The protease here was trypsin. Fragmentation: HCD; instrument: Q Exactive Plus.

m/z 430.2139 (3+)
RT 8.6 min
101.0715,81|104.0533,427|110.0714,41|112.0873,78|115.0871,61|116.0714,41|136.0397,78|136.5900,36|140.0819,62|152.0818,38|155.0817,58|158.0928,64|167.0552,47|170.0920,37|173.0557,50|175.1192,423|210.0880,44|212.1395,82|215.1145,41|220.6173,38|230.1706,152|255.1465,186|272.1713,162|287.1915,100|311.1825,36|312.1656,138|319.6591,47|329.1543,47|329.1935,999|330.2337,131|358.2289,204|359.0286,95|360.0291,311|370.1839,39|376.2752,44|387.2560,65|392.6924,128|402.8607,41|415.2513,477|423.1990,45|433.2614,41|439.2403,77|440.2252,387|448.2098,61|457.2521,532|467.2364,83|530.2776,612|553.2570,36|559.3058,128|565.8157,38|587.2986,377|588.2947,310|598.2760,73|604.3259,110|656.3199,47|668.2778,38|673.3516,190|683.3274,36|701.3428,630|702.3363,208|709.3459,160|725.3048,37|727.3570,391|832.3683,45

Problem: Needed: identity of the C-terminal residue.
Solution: That is arginine (R).

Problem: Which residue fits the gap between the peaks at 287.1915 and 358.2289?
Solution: That is a gap of 71.0374, so it matches alanine (A) (residue mass 71.0371).

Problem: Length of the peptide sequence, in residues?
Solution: 11 amino acid residues.

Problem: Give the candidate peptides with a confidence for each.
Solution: [TMT6plex]-GAGN[Deamidated]GNMQGPR
Assignment confidence: 99%
Alternative assignments: none in contention

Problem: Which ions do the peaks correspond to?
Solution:
  101.0715 Q immonium
  104.0533 M immonium
  112.0873 R-NH3 immonium
  136.5900 y2²⁺
  155.0817 int GP
  158.0928 y1-NH3
  173.0557 int GN[Deamidated]
  175.1192 y1
  220.6173 y4-NH3²⁺
  230.1706 intact tag
  255.1465 y2-NH3
  272.1713 y2
  287.1915 b1
  311.1825 y3-H2O
  312.1656 y3-NH3
  329.1935 y3
  330.2337 a2
  358.2289 b2
  387.2560 a3
  415.2513 b3
  439.2403 y4-H2O
  440.2252 y4-NH3
  457.2521 y4
  530.2776 b4
  559.3058 a5
  587.2986 b5
  588.2947 y5
  673.3516 a6
  683.3274 b6-H2O
  701.3428 b6
  702.3363 y6

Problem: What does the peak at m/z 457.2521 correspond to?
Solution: The ion y4 gives the peak at m/z 457.2521; it corresponds to the last 4 residues (QGPR), charge 1+.

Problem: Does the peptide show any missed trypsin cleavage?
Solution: No, none.